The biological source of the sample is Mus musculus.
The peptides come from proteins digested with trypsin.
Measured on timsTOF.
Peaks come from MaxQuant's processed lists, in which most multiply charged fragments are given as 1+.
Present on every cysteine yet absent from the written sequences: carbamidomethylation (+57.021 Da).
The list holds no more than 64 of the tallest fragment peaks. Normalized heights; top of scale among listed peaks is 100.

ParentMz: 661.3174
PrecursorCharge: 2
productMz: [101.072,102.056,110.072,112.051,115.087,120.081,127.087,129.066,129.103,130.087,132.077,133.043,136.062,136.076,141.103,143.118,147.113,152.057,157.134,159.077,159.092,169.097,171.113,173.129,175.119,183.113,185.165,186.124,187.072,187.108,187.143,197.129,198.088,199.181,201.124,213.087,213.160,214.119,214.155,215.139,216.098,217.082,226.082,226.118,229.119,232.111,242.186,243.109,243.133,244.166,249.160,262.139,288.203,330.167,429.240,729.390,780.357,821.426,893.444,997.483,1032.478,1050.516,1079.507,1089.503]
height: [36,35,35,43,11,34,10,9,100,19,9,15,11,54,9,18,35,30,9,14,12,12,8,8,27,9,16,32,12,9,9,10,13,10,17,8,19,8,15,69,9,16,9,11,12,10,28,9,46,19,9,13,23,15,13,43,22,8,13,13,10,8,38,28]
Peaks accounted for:
147.113	y1
780.357	y7
893.444	y8
1079.507	y10
243.133	b2
129.103	y1-H2O
130.087	y1-NH3
215.139	a2
102.056	imm E
133.043	imm C(cam)
What it could be:
  LEADLGCSLSEK, strong, 90%
Molecular formula: C54H92N14O22S | Monoisotopic mass: 1320.6231 Da | Backbone bonds with an ion: 4 of 11 | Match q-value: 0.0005 | Protein: Golgin subfamily A member 4 (Golga4, Q91VW5) | Residues: 1154-1165 | Species: Mus musculus | Observed mass: 1320.620 Da | Residues whose order the peaks leave open: L1-E2, A3-D4, G6-E11